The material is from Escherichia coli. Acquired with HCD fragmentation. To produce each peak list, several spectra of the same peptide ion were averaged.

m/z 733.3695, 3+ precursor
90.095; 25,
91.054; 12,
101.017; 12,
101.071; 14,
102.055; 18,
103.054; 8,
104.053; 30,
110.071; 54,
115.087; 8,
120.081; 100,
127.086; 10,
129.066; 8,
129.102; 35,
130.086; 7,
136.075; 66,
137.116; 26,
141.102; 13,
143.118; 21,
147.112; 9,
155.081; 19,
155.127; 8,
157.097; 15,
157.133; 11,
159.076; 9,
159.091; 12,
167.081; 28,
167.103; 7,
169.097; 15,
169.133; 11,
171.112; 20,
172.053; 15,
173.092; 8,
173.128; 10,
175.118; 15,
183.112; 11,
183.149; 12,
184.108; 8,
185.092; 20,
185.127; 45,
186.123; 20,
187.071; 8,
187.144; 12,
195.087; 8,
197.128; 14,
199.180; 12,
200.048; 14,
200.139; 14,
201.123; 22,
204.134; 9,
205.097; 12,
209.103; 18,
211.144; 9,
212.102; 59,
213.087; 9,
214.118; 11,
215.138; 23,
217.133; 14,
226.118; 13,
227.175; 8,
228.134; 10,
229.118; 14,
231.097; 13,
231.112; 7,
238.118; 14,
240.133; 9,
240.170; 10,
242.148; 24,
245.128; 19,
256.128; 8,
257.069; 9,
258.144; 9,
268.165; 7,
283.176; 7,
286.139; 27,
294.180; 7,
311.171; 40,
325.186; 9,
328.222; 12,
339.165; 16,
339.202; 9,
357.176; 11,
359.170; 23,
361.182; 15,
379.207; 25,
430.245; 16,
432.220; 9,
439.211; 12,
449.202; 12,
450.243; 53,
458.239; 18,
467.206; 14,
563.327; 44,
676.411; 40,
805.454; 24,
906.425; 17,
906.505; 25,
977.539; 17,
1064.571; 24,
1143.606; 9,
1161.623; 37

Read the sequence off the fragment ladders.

For precursor m/z 733.3695 and charge 3+: neutral mass 2197.087 Da.

Reading the y ions from the C-terminus, with water plus a proton (19.018) as the start:
y1 185.127: +166.109 = R(+10.01)
y2 242.148: +57.021 = G
y3 379.207: +137.059 = H
y4 450.243: +71.036 = A
y5 563.327: +113.084 = L/I
y6 676.411: +113.084 = L/I
y7 805.454: +129.043 = E
y8 906.505: +101.051 = T
y9 977.539: +71.034 = A
y10 1064.571: +87.032 = S
y11 1161.623: +97.052 = P
MH+ minus the last y ion: 1036.47 = an unassigned stretch

With a proton (1.007) as the starting point, the b ladder from the N-terminus reads:
b2 245.128: +244.121 = maybe F + P, or L/I + M; order not shown
b3 359.170: +114.042 = N
b4 458.239: +99.069 = V
b ion 906.425: +448.186 = an unassigned stretch

Across the two ladders, b 906.425 to the complement of y 1161.623: 131.05 = M

The steps fix [gap 244.121]NV[gap 448.186]MPSATELLAHGR[Label:13C(6)15N(4)], where a mass stands for residues that they leave open. Leu and Ile weigh the same, so both are written L.

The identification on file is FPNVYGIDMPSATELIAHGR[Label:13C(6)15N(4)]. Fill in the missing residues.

FP weighs 244.121, for the gap of 244.121.
YGID weighs 448.196, for the gap of 448.186.
Its calculated mass is 2197.087 Da, and the precursor gives 2197.087.

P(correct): 0.99
Fragment matches: {"102.055": "Imm-E", "104.053": "Imm-M", "110.071": "Imm-H", "120.081": "Imm-F", "136.075": "Imm-Y", "185.127": "y1", "217.133": "a2", "238.118": "internal-PSA-H2O", "242.148": "y2", "245.128": "b2", "256.128": "internal-PSA", "286.139": "internal-GID", "311.171": "internal-PNV", "357.176": "internal-PSAT", "359.170": "b3", "379.207": "y3", "430.245": "a4", "449.202": "internal-YGID", "450.243": "y4", "458.239": "b4", "563.327": "y5", "676.411": "y6", "805.454": "y7", "906.425": "b8", "906.505": "y8", "977.539": "y9", "1064.571": "y10", "1143.606": "y11-H2O", "1161.623": "y11"}